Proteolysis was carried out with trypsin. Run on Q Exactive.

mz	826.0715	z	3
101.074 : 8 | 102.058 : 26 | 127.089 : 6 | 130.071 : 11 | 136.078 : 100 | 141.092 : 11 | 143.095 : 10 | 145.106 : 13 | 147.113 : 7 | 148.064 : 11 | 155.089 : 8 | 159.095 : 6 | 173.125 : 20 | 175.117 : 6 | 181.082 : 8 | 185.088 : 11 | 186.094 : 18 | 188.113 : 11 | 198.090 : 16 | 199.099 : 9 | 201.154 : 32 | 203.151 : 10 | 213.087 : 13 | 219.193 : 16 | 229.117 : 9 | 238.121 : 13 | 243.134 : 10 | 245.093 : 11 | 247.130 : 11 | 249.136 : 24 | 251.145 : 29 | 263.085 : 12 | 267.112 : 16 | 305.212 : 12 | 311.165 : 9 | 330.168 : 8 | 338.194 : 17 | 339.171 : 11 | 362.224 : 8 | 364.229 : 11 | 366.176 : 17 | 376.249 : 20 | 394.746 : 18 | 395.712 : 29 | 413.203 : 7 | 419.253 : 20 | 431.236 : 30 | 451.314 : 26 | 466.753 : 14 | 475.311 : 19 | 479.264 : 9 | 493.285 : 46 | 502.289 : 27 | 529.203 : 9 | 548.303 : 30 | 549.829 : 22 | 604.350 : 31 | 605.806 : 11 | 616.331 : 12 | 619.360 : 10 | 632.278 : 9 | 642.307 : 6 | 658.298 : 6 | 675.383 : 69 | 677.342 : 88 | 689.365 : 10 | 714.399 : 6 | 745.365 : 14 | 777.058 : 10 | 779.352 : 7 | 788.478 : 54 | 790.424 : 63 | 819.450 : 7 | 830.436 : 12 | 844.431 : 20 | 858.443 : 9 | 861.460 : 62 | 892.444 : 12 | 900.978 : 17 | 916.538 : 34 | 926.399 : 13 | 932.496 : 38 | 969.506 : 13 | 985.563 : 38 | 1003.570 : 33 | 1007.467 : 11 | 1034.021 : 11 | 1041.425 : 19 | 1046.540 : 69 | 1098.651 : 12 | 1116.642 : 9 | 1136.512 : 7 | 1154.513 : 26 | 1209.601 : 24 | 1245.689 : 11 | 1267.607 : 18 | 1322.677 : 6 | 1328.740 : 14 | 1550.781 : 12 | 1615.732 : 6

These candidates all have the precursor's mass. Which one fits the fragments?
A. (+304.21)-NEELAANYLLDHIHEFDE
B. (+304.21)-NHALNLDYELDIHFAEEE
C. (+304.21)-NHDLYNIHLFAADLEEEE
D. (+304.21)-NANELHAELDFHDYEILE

Option: A; peptide: (+304.21)-NEELAANYLLDHIHEFDE.

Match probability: 99%
Fragment matches: imm. Y 136.078 | y2 263.085 | cleaved tag 305.212 | internal-LDH 366.176 | b1 419.253 | internal-LLDH 479.264 | internal-HEFD 529.203 | b2 548.303 | b3 677.342 | b4 790.424 | b12++ 844.431 | b5 861.460 | b13++ 900.978 | y7 926.399 | b6 932.496 | b14++ 969.506 | b15++ 1034.021 | y8 1041.425 | b7 1046.540 | y9-H2O 1136.512 | y9 1154.513 | b8 1209.601 | y10 1267.607 | b9 1322.677 | b11 1550.781 | y13 1615.732